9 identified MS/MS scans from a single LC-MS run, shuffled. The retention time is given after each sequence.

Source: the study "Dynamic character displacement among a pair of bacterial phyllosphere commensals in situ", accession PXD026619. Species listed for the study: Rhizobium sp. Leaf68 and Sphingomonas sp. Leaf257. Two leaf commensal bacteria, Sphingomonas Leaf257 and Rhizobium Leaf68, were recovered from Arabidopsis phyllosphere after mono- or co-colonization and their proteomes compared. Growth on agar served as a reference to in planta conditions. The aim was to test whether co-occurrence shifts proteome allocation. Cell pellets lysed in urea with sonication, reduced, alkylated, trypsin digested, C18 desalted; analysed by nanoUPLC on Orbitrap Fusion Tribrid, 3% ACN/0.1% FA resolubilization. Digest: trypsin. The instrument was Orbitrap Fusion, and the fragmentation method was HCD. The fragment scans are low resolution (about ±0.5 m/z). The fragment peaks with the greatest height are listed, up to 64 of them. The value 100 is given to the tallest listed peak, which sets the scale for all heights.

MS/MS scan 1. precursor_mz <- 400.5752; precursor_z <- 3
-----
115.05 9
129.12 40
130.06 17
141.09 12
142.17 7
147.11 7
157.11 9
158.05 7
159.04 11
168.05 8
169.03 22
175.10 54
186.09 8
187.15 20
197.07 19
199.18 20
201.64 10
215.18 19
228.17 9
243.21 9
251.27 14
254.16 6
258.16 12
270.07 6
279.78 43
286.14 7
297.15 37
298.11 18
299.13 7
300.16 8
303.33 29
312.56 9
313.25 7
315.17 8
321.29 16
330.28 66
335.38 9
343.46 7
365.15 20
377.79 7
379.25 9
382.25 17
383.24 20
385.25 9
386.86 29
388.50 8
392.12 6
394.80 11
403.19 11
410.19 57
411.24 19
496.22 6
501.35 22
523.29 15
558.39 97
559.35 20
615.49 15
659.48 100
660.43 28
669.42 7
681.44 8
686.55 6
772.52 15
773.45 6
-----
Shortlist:
#1 QGEIITGVVKR | confident
Matched peaks:
-----
115.05 9 <n/a>
129.12 40 <n/a>
130.06 17 <n/a>
141.09 12 <n/a>
142.17 7 <n/a>
147.11 7 <n/a>
157.11 9 <y1-H2O+>
158.05 7 <n/a>
159.04 11 <n/a>
168.05 8 <b2-H2O+>
169.03 22 <b2-NH3+>
175.10 54 <y1+>
186.09 8 <b2+>
187.15 20 <n/a>
197.07 19 <n/a>
199.18 20 <n/a>
201.64 10 <y3++>
215.18 19 <n/a>
228.17 9 <n/a>
243.21 9 <n/a>
251.27 14 <y4++>
254.16 6 <n/a>
258.16 12 <n/a>
270.07 6 <n/a>
279.78 43 <y5++>
286.14 7 <y2-NH3+>
297.15 37 <b3-H2O+>
298.11 18 <n/a>
299.13 7 <n/a>
300.16 8 <n/a>
303.33 29 <y2+>
312.56 9 <n/a>
313.25 7 <n/a>
315.17 8 <b3+>
321.29 16 <n/a>
330.28 66 <y6++>
335.38 9 <n/a>
343.46 7 <n/a>
365.15 20 <n/a>
377.79 7 <y7-H2O++>
379.25 9 <n/a>
382.25 17 <n/a>
383.24 20 <n/a>
385.25 9 <y3-NH3+>
386.86 29 <y7++>
388.50 8 <n/a>
392.12 6 <n/a>
394.80 11 <precursor-H2O+++>
403.19 11 <n/a>
410.19 57 <b4-H2O+>
411.24 19 <n/a>
496.22 6 <n/a>
501.35 22 <y4+>
523.29 15 <b5-H2O+>
558.39 97 <y5+>
559.35 20 <y5+ isotope>
615.49 15 <n/a>
659.48 100 <y6+>
660.43 28 <y6+ isotope>
669.42 7 <n/a>
681.44 8 <n/a>
686.55 6 <n/a>
772.52 15 <y7+>
773.45 6 <y7+ isotope>
-----
Elution time: 36.7 minutes

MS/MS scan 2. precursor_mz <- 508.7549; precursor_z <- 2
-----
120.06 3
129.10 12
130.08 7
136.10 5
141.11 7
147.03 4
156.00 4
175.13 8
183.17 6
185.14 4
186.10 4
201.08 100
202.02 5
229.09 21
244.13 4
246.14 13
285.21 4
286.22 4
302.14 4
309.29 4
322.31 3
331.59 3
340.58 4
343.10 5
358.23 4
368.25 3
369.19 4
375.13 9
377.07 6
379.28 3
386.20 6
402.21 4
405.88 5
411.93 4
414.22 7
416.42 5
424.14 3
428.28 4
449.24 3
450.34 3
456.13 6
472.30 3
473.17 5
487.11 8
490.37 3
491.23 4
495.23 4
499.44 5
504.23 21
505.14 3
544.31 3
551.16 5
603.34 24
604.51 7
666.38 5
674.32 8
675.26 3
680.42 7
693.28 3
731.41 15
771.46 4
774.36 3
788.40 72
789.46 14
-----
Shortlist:
#1 DLGGAVEEAR | confident
Matched peaks:
-----
120.06 3 <n/a>
129.10 12 <n/a>
130.08 7 <n/a>
136.10 5 <n/a>
141.11 7 <n/a>
147.03 4 <n/a>
156.00 4 <n/a>
175.13 8 <y1+>
183.17 6 <n/a>
185.14 4 <n/a>
186.10 4 <n/a>
201.08 100 <a2+>
202.02 5 <n/a>
229.09 21 <b2+>
244.13 4 <n/a>
246.14 13 <y2+>
285.21 4 <n/a>
286.22 4 <b3+>
302.14 4 <n/a>
309.29 4 <n/a>
322.31 3 <n/a>
331.59 3 <n/a>
340.58 4 <n/a>
343.10 5 <b4+>
358.23 4 <n/a>
368.25 3 <n/a>
369.19 4 <n/a>
375.13 9 <y3+>
377.07 6 <n/a>
379.28 3 <n/a>
386.20 6 <n/a>
402.21 4 <n/a>
405.88 5 <n/a>
411.93 4 <n/a>
414.22 7 <b5+>
416.42 5 <n/a>
424.14 3 <n/a>
428.28 4 <n/a>
449.24 3 <n/a>
450.34 3 <n/a>
456.13 6 <n/a>
472.30 3 <n/a>
473.17 5 <n/a>
487.11 8 <n/a>
490.37 3 <n/a>
491.23 4 <n/a>
495.23 4 <b6-H2O+>
499.44 5 <n/a>
504.23 21 <y4+>
505.14 3 <y4+ isotope>
544.31 3 <n/a>
551.16 5 <n/a>
603.34 24 <y5+>
604.51 7 <y5+ isotope>
666.38 5 <n/a>
674.32 8 <y6+>
675.26 3 <y6+ isotope>
680.42 7 <n/a>
693.28 3 <n/a>
731.41 15 <y7+>
771.46 4 <n/a>
774.36 3 <n/a>
788.40 72 <y8+>
789.46 14 <y8+ isotope>
-----
Elution time: 31.5 minutes

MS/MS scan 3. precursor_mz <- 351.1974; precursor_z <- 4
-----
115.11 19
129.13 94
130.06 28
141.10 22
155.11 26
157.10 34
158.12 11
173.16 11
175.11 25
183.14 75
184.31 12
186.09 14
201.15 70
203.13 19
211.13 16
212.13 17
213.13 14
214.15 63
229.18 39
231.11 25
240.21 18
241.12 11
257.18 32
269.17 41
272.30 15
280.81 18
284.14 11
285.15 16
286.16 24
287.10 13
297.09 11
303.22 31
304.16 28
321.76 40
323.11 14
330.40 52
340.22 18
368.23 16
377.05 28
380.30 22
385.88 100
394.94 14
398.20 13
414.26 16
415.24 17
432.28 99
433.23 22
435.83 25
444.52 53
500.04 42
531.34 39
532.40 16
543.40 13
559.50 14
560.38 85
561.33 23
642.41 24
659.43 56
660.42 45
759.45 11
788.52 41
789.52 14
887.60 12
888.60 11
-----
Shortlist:
#1 VGGATEVEVKERK | confident
Matched peaks:
-----
115.11 19 <n/a>
129.13 94 <a2+ or y1-H2O+>
130.06 28 <n/a>
141.10 22 <n/a>
155.11 26 <n/a>
157.10 34 <b2+>
158.12 11 <n/a>
173.16 11 <n/a>
175.11 25 <n/a>
183.14 75 <n/a>
184.31 12 <n/a>
186.09 14 <a3+>
201.15 70 <n/a>
203.13 19 <n/a>
211.13 16 <n/a>
212.13 17 <n/a>
213.13 14 <n/a>
214.15 63 <b3+>
229.18 39 <n/a>
231.11 25 <n/a>
240.21 18 <n/a>
241.12 11 <n/a>
257.18 32 <n/a>
269.17 41 <n/a>
272.30 15 <n/a>
280.81 18 <y4++>
284.14 11 <n/a>
285.15 16 <b4+>
286.16 24 <y2-NH3+>
287.10 13 <n/a>
297.09 11 <n/a>
303.22 31 <y2+>
304.16 28 <n/a>
321.76 40 <n/a>
323.11 14 <n/a>
330.40 52 <y5++>
340.22 18 <n/a>
368.23 16 <b5-H2O+>
377.05 28 <n/a>
380.30 22 <n/a>
385.88 100 <n/a>
394.94 14 <y6++>
398.20 13 <n/a>
414.26 16 <y3-H2O+>
415.24 17 <y3-NH3+>
432.28 99 <y3+>
433.23 22 <y3+ isotope>
435.83 25 <n/a>
444.52 53 <y7++>
500.04 42 <n/a>
531.34 39 <n/a>
532.40 16 <n/a>
543.40 13 <n/a>
559.50 14 <y9++>
560.38 85 <y4+>
561.33 23 <y4+ isotope>
642.41 24 <y5-NH3+>
659.43 56 <y5+>
660.42 45 <n/a>
759.45 11 <n/a>
788.52 41 <y6+>
789.52 14 <y6+ isotope>
887.60 12 <y7+>
888.60 11 <n/a>
-----
Elution time: 16.3 minutes

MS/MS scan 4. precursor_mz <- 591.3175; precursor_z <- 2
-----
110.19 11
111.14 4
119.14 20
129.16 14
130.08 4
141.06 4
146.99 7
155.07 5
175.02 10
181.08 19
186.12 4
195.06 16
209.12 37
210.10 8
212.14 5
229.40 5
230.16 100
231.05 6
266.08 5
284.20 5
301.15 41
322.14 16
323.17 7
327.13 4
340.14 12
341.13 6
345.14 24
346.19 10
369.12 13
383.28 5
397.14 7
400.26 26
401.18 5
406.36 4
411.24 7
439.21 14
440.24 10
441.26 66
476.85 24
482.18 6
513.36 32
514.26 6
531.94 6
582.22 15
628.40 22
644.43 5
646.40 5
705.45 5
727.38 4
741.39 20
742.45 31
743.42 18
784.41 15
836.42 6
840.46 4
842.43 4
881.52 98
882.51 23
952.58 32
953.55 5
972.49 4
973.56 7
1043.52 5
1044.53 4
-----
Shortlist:
#1 TQAPGVDIPQR | confident
Matched peaks:
-----
110.19 11 <n/a>
111.14 4 <n/a>
119.14 20 <n/a>
129.16 14 <n/a>
130.08 4 <n/a>
141.06 4 <n/a>
146.99 7 <n/a>
155.07 5 <n/a>
175.02 10 <y1+>
181.08 19 <n/a>
186.12 4 <n/a>
195.06 16 <n/a>
209.12 37 <n/a>
210.10 8 <n/a>
212.14 5 <b2-H2O+>
229.40 5 <n/a>
230.16 100 <b2+>
231.05 6 <n/a>
266.08 5 <n/a>
284.20 5 <b3-NH3+>
301.15 41 <b3+>
322.14 16 <n/a>
323.17 7 <n/a>
327.13 4 <n/a>
340.14 12 <n/a>
341.13 6 <n/a>
345.14 24 <n/a>
346.19 10 <n/a>
369.12 13 <n/a>
383.28 5 <y3-NH3+>
397.14 7 <n/a>
400.26 26 <y3+>
401.18 5 <y3+ isotope>
406.36 4 <n/a>
411.24 7 <n/a>
439.21 14 <n/a>
440.24 10 <n/a>
441.26 66 <y8++>
476.85 24 <y9++>
482.18 6 <n/a>
513.36 32 <y4+>
514.26 6 <y4+ isotope>
531.94 6 <n/a>
582.22 15 <precursor-H2O++>
628.40 22 <y5+>
644.43 5 <n/a>
646.40 5 <n/a>
705.45 5 <n/a>
727.38 4 <y6+>
741.39 20 <n/a>
742.45 31 <n/a>
743.42 18 <n/a>
784.41 15 <y7+>
836.42 6 <n/a>
840.46 4 <n/a>
842.43 4 <n/a>
881.52 98 <y8+>
882.51 23 <y8+ isotope>
952.58 32 <y9+>
953.55 5 <y9+ isotope>
972.49 4 <n/a>
973.56 7 <n/a>
1043.52 5 <n/a>
1044.53 4 <n/a>
-----
Elution time: 36.4 minutes

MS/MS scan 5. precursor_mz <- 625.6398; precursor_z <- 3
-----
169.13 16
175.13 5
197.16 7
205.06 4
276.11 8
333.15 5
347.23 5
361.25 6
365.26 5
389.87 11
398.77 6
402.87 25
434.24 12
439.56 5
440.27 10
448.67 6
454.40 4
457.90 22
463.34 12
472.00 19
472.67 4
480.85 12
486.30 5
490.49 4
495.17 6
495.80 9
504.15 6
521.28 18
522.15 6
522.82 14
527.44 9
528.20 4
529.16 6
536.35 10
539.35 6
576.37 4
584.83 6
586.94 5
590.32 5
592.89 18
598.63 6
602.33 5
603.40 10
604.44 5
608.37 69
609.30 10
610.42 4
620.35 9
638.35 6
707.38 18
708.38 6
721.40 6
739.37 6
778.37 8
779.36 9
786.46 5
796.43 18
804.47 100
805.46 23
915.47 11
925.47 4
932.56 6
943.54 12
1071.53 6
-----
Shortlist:
#1 QVHSSVTGM(+15.99)QPVSSSATR | confident
Matched peaks:
-----
169.13 16 <n/a>
175.13 5 <y1+>
197.16 7 <n/a>
205.06 4 <n/a>
276.11 8 <y2+>
333.15 5 <n/a>
347.23 5 <n/a>
361.25 6 <n/a>
365.26 5 <b3+>
389.87 11 <n/a>
398.77 6 <b8++>
402.87 25 <y8++>
434.24 12 <y4+>
439.56 5 <n/a>
440.27 10 <n/a>
448.67 6 <n/a>
454.40 4 <n/a>
457.90 22 <y9-H2O++>
463.34 12 <b9-H2O++>
472.00 19 <n/a>
472.67 4 <n/a>
480.85 12 <n/a>
486.30 5 <n/a>
490.49 4 <n/a>
495.17 6 <n/a>
495.80 9 <n/a>
504.15 6 <n/a>
521.28 18 <y5+>
522.15 6 <y5+ isotope>
522.82 14 <n/a>
527.44 9 <b10-H2O++>
528.20 4 <n/a>
529.16 6 <n/a>
536.35 10 <b10++>
539.35 6 <b5+>
576.37 4 <n/a>
584.83 6 <b11++>
586.94 5 <n/a>
590.32 5 <y6-H2O+>
592.89 18 <n/a>
598.63 6 <n/a>
602.33 5 <n/a>
603.40 10 <n/a>
604.44 5 <n/a>
608.37 69 <y6+>
609.30 10 <y6+ isotope>
610.42 4 <n/a>
620.35 9 <b6-H2O+>
638.35 6 <b6+>
707.38 18 <y7+>
708.38 6 <y7+ isotope>
721.40 6 <n/a>
739.37 6 <b7+>
778.37 8 <b8-H2O+>
779.36 9 <b8-NH3+>
786.46 5 <y8-H2O+>
796.43 18 <b8+>
804.47 100 <y8+>
805.46 23 <y8+ isotope>
915.47 11 <y9-NH3+ or a9+>
925.47 4 <b9-H2O+>
932.56 6 <y9+>
943.54 12 <b9+>
1071.53 6 <b10+>
-----
Elution time: 18.0 minutes

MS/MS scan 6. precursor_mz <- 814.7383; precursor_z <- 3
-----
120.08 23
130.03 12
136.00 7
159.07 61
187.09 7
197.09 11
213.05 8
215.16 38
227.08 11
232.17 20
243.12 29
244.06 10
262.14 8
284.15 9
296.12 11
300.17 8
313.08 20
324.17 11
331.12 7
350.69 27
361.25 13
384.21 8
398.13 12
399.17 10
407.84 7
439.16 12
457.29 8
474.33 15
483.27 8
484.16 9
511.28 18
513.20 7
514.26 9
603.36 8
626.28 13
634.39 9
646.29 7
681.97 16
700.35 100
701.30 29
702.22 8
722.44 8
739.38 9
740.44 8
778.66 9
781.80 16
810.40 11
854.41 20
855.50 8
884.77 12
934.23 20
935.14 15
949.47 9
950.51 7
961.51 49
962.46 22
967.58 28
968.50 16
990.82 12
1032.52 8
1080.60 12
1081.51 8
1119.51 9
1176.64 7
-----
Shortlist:
#1 ELVDPDANIIWGSAFNPELEGR | confident
Matched peaks:
-----
120.08 23 <immonium F>
130.03 12 <n/a>
136.00 7 <n/a>
159.07 61 <immonium W>
187.09 7 <n/a>
197.09 11 <n/a>
213.05 8 <n/a>
215.16 38 <a2+>
227.08 11 <n/a>
232.17 20 <y2+>
243.12 29 <b2+>
244.06 10 <n/a>
262.14 8 <n/a>
284.15 9 <n/a>
296.12 11 <n/a>
300.17 8 <n/a>
313.08 20 <n/a>
324.17 11 <b3-H2O+>
331.12 7 <n/a>
350.69 27 <y6++>
361.25 13 <y3+>
384.21 8 <n/a>
398.13 12 <n/a>
399.17 10 <n/a>
407.84 7 <y7++>
439.16 12 <b4-H2O+>
457.29 8 <n/a>
474.33 15 <y4+>
483.27 8 <n/a>
484.16 9 <n/a>
511.28 18 <n/a>
513.20 7 <n/a>
514.26 9 <n/a>
603.36 8 <y5+>
626.28 13 <n/a>
634.39 9 <n/a>
646.29 7 <n/a>
681.97 16 <y12++>
700.35 100 <y6+>
701.30 29 <y6+ isotope>
702.22 8 <n/a>
722.44 8 <b7-H2O+>
739.38 9 <n/a>
740.44 8 <n/a>
778.66 9 <n/a>
781.80 16 <n/a>
810.40 11 <n/a>
854.41 20 <b8+>
855.50 8 <b8+ isotope>
884.77 12 <n/a>
934.23 20 <n/a>
935.14 15 <n/a>
949.47 9 <b9-H2O+>
950.51 7 <n/a>
961.51 49 <y8+>
962.46 22 <y8+ isotope>
967.58 28 <b9+>
968.50 16 <b9+ isotope>
990.82 12 <n/a>
1032.52 8 <y9+>
1080.60 12 <b10+>
1081.51 8 <b10+ isotope>
1119.51 9 <y10+>
1176.64 7 <y11+>
-----
Elution time: 102.7 minutes

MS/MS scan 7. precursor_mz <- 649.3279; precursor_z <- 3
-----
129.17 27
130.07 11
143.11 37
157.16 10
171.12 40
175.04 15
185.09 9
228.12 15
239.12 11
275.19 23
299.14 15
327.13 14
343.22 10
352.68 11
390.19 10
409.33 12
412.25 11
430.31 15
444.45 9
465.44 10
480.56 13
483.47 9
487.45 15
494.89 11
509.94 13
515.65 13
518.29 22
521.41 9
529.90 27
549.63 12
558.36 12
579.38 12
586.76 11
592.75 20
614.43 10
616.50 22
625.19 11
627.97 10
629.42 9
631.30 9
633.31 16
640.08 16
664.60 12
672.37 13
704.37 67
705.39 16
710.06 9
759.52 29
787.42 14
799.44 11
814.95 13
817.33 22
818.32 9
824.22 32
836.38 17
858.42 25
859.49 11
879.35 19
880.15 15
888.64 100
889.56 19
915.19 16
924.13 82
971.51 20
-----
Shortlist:
#1 VAEEVRDMQAIADKDGAK | confident
Matched peaks:
-----
129.17 27 <n/a>
130.07 11 <n/a>
143.11 37 <a2+>
157.16 10 <n/a>
171.12 40 <b2+>
175.04 15 <n/a>
185.09 9 <n/a>
228.12 15 <n/a>
239.12 11 <n/a>
275.19 23 <y3+>
299.14 15 <n/a>
327.13 14 <n/a>
343.22 10 <n/a>
352.68 11 <y7++>
390.19 10 <y4+>
409.33 12 <n/a>
412.25 11 <n/a>
430.31 15 <n/a>
444.45 9 <n/a>
465.44 10 <n/a>
480.56 13 <n/a>
483.47 9 <n/a>
487.45 15 <n/a>
494.89 11 <n/a>
509.94 13 <n/a>
515.65 13 <n/a>
518.29 22 <y5+>
521.41 9 <n/a>
529.90 27 <b9++>
549.63 12 <n/a>
558.36 12 <n/a>
579.38 12 <n/a>
586.76 11 <n/a>
592.75 20 <n/a>
614.43 10 <n/a>
616.50 22 <n/a>
625.19 11 <n/a>
627.97 10 <n/a>
629.42 9 <n/a>
631.30 9 <n/a>
633.31 16 <y6+>
640.08 16 <n/a>
664.60 12 <n/a>
672.37 13 <n/a>
704.37 67 <y7+>
705.39 16 <y7+ isotope>
710.06 9 <y13++>
759.52 29 <y14++>
787.42 14 <n/a>
799.44 11 <b7+>
814.95 13 <n/a>
817.33 22 <y8+>
818.32 9 <y8+ isotope>
824.22 32 <y15++>
836.38 17 <b15++>
858.42 25 <n/a>
859.49 11 <n/a>
879.35 19 <n/a>
880.15 15 <n/a>
888.64 100 <y16++>
889.56 19 <n/a>
915.19 16 <n/a>
924.13 82 <y17++>
971.51 20 <n/a>
-----
Elution time: 41.8 minutes

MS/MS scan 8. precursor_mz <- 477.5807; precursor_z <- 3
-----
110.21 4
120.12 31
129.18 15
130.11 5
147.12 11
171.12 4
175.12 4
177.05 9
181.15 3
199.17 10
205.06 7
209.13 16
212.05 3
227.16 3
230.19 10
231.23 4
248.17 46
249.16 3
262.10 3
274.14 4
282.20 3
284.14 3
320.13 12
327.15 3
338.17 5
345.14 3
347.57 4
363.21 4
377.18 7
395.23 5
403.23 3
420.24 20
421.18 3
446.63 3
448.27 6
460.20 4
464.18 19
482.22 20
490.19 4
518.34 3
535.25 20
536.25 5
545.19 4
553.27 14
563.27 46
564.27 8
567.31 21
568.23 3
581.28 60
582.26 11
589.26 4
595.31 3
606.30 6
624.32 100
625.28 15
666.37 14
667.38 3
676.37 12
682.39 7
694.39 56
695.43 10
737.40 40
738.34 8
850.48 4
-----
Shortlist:
#1 HAEGSVLIGFGDTK | confident
Matched peaks:
-----
110.21 4 <n/a>
120.12 31 <immonium F>
129.18 15 <y1-H2O+>
130.11 5 <n/a>
147.12 11 <y1+>
171.12 4 <n/a>
175.12 4 <n/a>
177.05 9 <n/a>
181.15 3 <a2+>
199.17 10 <n/a>
205.06 7 <n/a>
209.13 16 <b2+>
212.05 3 <n/a>
227.16 3 <n/a>
230.19 10 <y2-H2O+>
231.23 4 <n/a>
248.17 46 <y2+>
249.16 3 <n/a>
262.10 3 <n/a>
274.14 4 <n/a>
282.20 3 <n/a>
284.14 3 <y5++>
320.13 12 <b3-H2O+>
327.15 3 <n/a>
338.17 5 <b3+>
345.14 3 <n/a>
347.57 4 <n/a>
363.21 4 <y3+>
377.18 7 <b4-H2O+>
395.23 5 <b4+>
403.23 3 <y4-NH3+>
420.24 20 <y4+>
421.18 3 <y4+ isotope>
446.63 3 <n/a>
448.27 6 <n/a>
460.20 4 <n/a>
464.18 19 <b5-H2O+>
482.22 20 <b5+>
490.19 4 <n/a>
518.34 3 <n/a>
535.25 20 <b11++>
536.25 5 <n/a>
545.19 4 <n/a>
553.27 14 <a6+>
563.27 46 <b6-H2O+>
564.27 8 <b6-H2O+ isotope>
567.31 21 <y5+>
568.23 3 <y5+ isotope>
581.28 60 <b6+>
582.26 11 <b6+ isotope>
589.26 4 <n/a>
595.31 3 <n/a>
606.30 6 <y6-H2O+>
624.32 100 <y6+>
625.28 15 <y6+ isotope>
666.37 14 <n/a>
667.38 3 <n/a>
676.37 12 <b7-H2O+>
682.39 7 <n/a>
694.39 56 <b7+>
695.43 10 <b7+ isotope>
737.40 40 <y7+>
738.34 8 <y7+ isotope>
850.48 4 <y8+>
-----
Elution time: 55.4 minutes

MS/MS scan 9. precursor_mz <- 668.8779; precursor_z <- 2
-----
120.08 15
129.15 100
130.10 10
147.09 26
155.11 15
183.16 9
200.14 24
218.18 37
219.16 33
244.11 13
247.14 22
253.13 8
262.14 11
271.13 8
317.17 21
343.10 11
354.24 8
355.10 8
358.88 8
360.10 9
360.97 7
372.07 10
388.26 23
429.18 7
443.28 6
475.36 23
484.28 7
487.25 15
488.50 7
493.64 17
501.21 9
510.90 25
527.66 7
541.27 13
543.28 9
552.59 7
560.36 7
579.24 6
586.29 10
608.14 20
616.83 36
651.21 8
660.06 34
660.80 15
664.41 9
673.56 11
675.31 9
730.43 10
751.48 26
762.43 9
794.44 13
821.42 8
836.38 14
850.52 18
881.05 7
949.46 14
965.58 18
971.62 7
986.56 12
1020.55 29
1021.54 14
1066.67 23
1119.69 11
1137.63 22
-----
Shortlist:
#1 KAATDVSYLAVAK | confident
Matched peaks:
-----
120.08 15 <n/a>
129.15 100 <y1-H2O+>
130.10 10 <n/a>
147.09 26 <y1+>
155.11 15 <n/a>
183.16 9 <b2-NH3+>
200.14 24 <b2+>
218.18 37 <y2+>
219.16 33 <n/a>
244.11 13 <n/a>
247.14 22 <n/a>
253.13 8 <b3-H2O+>
262.14 11 <n/a>
271.13 8 <b3+>
317.17 21 <y3+>
343.10 11 <n/a>
354.24 8 <b4-H2O+>
355.10 8 <n/a>
358.88 8 <n/a>
360.10 9 <n/a>
360.97 7 <n/a>
372.07 10 <n/a>
388.26 23 <y4+>
429.18 7 <n/a>
443.28 6 <n/a>
475.36 23 <n/a>
484.28 7 <y5-NH3+>
487.25 15 <b5+>
488.50 7 <n/a>
493.64 17 <n/a>
501.21 9 <y5+>
510.90 25 <b10++>
527.66 7 <n/a>
541.27 13 <n/a>
543.28 9 <n/a>
552.59 7 <n/a>
560.36 7 <n/a>
579.24 6 <n/a>
586.29 10 <b6+>
608.14 20 <n/a>
616.83 36 <n/a>
651.21 8 <n/a>
660.06 34 <precursor-H2O++>
660.80 15 <n/a>
664.41 9 <y6+>
673.56 11 <n/a>
675.31 9 <n/a>
730.43 10 <n/a>
751.48 26 <y7+>
762.43 9 <n/a>
794.44 13 <n/a>
821.42 8 <n/a>
836.38 14 <b8+>
850.52 18 <y8+>
881.05 7 <n/a>
949.46 14 <b9+>
965.58 18 <y9+>
971.62 7 <n/a>
986.56 12 <n/a>
1020.55 29 <b10+>
1021.54 14 <b10+ isotope>
1066.67 23 <y10+>
1119.69 11 <b11+>
1137.63 22 <y11+>
-----
Elution time: 42.7 minutes